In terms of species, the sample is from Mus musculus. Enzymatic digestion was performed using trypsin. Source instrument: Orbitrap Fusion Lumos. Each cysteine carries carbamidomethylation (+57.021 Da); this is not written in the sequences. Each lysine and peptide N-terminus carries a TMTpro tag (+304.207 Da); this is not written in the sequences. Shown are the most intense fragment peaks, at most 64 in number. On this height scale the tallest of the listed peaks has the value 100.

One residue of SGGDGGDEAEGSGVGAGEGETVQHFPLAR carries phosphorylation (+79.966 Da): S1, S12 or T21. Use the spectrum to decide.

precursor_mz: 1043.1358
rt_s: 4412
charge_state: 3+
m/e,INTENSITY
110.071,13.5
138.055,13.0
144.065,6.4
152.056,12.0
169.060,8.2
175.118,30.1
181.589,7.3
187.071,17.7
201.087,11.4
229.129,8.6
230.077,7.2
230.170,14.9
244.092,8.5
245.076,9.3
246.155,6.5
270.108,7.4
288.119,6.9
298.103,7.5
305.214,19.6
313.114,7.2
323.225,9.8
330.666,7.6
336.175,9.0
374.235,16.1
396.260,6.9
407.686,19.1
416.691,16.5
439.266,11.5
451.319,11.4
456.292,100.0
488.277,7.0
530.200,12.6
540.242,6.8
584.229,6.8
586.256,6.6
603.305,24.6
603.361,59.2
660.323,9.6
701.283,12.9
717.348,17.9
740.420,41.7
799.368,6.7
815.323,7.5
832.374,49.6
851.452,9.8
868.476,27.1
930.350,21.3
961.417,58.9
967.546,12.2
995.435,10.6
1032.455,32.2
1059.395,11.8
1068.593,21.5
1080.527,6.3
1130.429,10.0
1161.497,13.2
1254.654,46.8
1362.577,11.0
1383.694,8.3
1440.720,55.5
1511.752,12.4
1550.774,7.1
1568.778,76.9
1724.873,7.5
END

Position of the modification: S1. Written out: S(ph)GGDGGDEAEGSGVGAGEGETVQHFPLAR. Ion evidence (b4+ at 701.283, b7+ at 930.350 and b8+ at 1059.395) fits S1, not S12. S1 accounts for y11+ at 1254.654, y13+ at 1440.720 and y15+ at 1568.778, which T21 cannot do.

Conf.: confident, 99%
Ions assigned:
456.292 → y4+
1568.778 → y15+
603.361 → y5+
961.417 → b8-H3PO4+
1440.720 → y13+
832.374 → b7-H3PO4+
1254.654 → y11+
740.420 → y6+
1032.455 → b9-H3PO4+
175.118 → y1+
868.476 → y7+
603.305 → b4-H3PO4+
1068.593 → y9+
930.350 → b7+
305.214 → whole tag
717.348 → b6-H3PO4+
187.071 → internal EG
110.071 → H immonium
1161.497 → b10-H3PO4+
701.283 → b4+
1511.752 → y14+
967.546 → y8+
1059.395 → b8+
439.266 → y4-NH3+
201.087 → internal EA
1362.577 → b13-H3PO4+
1130.429 → b9+
851.452 → y7-NH3+
660.323 → b5-H3PO4+
245.076 → internal DE
229.129 → y2-NH3+
244.092 → internal GEG
1383.694 → y12+
169.060 → internal EG-H2O
815.323 → b6+
1724.873 → y17+
270.108 → internal GET-H2O
230.077 → internal GGD
1550.774 → y15-H2O+
488.277 → b3-H3PO4+
288.119 → internal GET
586.256 → b3+
246.155 → y2+